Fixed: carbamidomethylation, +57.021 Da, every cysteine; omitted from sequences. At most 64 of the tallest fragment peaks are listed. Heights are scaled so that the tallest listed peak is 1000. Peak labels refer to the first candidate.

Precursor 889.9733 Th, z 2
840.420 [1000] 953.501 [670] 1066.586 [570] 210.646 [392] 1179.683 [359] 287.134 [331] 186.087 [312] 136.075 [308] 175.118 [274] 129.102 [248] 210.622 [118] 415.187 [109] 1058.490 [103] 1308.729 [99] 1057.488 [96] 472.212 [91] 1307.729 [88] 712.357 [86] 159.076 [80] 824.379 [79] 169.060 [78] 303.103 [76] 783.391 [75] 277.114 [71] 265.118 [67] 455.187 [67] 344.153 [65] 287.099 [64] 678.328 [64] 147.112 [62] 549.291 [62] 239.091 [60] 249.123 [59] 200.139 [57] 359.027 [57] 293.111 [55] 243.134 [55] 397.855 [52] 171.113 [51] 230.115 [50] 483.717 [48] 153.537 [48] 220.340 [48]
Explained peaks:
136.08 → immonium Y
159.08 → internal TG
169.06 → b2-17
171.11 → internal LG
175.12 → y1
186.09 → b2
230.12 → internal QT
287.13 → b3
344.15 → b4
415.19 → internal QTGQ
455.19 → b5-17
472.21 → b5
549.29 → y5
712.36 → y6
783.39 → y7
840.42 → y8
953.50 → y9
1066.59 → y10
1179.68 → y11
1307.73 → y12
1308.73 → y12 isotope
Ranking:
1. GQTGQQLLLGAYSSLSR (99%)
Modifications: none
Formula: C76H127N23O26
Theoretical neutral mass: 1777.9323 Da
Mass error: -0.1 ppm
Share of listed intensity explained: 71%
Backbone bonds with an ion: 12 of 16
Observed mass: 1777.932 Da
Stretches of unproven order: G1-Q2, S13-S16

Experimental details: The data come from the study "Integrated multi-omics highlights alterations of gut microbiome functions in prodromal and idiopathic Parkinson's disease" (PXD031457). The protease here was trypsin. Instrument used: Q Exactive HF.